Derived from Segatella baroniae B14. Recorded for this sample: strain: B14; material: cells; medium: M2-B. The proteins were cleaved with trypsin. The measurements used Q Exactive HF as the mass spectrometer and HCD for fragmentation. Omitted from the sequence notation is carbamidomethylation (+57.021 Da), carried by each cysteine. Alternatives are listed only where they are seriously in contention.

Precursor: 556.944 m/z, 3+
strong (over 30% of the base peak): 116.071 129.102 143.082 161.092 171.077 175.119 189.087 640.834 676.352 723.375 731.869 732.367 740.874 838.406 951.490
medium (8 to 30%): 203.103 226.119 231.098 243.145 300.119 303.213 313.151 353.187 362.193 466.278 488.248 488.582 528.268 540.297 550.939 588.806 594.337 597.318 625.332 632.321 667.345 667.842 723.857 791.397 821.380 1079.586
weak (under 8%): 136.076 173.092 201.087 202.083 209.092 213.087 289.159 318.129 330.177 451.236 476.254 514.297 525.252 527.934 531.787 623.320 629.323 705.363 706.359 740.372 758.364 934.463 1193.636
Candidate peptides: {"STEASNKLDEQYKR": "very strong, 99%"}
Modified residues: none; Molecular formula: C69H113N21O27; Calculated mass: 1667.8115 Da; Intensity explained: 80%; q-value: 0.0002; Protein: Redoxin family (PBR_0099, D8E0P9); Position in protein: 143-156; Taxon: Segatella baroniae; Precursor neutral mass: 1667.810 Da
Peak labels: 175.119 is y1, 303.213 is y2, 466.278 is y3, 594.337 is y4, 723.375 is y5, 362.193 is y5++, 838.406 is y6, 951.490 is y7, 1079.586 is y8, 540.297 is y8++, 1193.636 is y9, 597.318 is y9++, 640.834 is y10++, 676.352 is y11++, 451.236 is y11+++, 740.874 is y12++, 791.397 is y13++, 527.934 is y13+++, 189.087 is b2, 318.129 is b3, 289.159 is y4-NH3++, 705.363 is y5-H2O, 706.359 is y5-NH3, 353.187 is y5-H2O++, 821.380 is y6-NH3, 934.463 is y7-NH3, 531.787 is y8-NH3++, 588.806 is y9-NH3++, 632.321 is y10-NH3++, 667.345 is y11-H2O++, 667.842 is y11-NH3++, 731.869 is y12-H2O++, 732.367 is y12-NH3++, 171.077 is b2-H2O, 300.119 is b3-H2O, 161.092 is a2, 550.939 is precursor-H2O+++, 173.092 is EA-CO internal, 201.087 is EA internal, 202.083 is SN internal, 203.103 is TE-CO internal, 213.087 is TE-H2O internal, 231.098 is TE internal, 243.145 is NK internal, 330.177 is SNK internal, 136.076 is Y immonium, 528.268 is y13+++ 13C